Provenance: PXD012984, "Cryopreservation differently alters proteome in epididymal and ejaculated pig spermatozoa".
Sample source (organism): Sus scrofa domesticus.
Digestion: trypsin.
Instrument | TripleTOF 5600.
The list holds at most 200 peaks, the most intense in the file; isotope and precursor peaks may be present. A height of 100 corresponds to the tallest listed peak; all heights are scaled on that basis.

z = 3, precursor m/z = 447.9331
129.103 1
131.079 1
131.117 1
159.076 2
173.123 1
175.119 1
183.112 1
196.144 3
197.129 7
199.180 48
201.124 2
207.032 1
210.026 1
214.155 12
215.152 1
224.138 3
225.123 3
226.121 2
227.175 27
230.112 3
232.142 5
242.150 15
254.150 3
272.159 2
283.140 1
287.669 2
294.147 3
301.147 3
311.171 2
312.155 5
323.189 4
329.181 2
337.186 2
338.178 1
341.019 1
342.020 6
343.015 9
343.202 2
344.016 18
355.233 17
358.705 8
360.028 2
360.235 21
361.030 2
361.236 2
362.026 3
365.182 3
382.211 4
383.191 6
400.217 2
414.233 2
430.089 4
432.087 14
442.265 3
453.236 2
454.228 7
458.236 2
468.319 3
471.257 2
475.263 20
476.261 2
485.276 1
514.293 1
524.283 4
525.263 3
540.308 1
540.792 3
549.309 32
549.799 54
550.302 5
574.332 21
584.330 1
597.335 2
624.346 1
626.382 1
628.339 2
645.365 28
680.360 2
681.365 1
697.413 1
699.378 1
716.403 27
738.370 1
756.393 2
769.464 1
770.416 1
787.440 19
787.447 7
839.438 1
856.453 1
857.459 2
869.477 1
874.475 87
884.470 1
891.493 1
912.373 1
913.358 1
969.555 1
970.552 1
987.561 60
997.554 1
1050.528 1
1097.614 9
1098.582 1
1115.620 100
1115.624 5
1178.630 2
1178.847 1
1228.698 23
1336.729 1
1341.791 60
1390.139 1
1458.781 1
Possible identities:
1) LLQLSAAAVDKGR | almost certain
Mods: none; Chemical formula: C58H104N18O18; Calculated mass: 1340.7776 Da; Explained intensity: 82%; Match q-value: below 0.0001
Explained peaks:
- 159.076: int SA
- 175.119: y1+
- 183.112: int LS-H2O
- 199.180: a2+
- 201.124: int LS
- 214.155: int LQ-CO
- 227.175: b2+
- 230.112: int SAA
- 232.142: y2+
- 242.150: int LQ
- 254.150: int LSA-H2O
- 272.159: int LSA
- 287.669: y5++
- 301.147: int DKG
- 311.171: int QLS-H2O
- 323.189: y6++
- 329.181: int QLS
- 343.202: y3-NH3+
- 355.233: b3+
- 358.705: y7++
- 360.235: y3+
- 361.236: y3+ iso1
- 400.217: int QLSA
- 414.233: int AVDK
- 442.265: int LQLS
- 458.236: y4-NH3+
- 468.319: b4+
- 475.263: y4+
- 485.276: y10-H2O++
- 549.309: y11-H2O++
- 549.799: y11-NH3++
- 550.302: y11-NH3++ iso1
- 574.332: y5+
- 584.330: b12++
- 626.382: b6+
- 628.339: y6-NH3+
- 645.365: y6+
- 697.413: b7+
- 699.378: y7-NH3+
- 716.403: y7+
- 770.416: y8-NH3+
- 787.440: y8+
- 856.453: y9-H2O+
- 874.475: y9+
- 969.555: y10-H2O+
- 987.561: y10+
- 1097.614: y11-H2O+
- 1098.582: y11-NH3+
- 1115.620: y11+
- 1228.698: y12+
- 1341.791: p+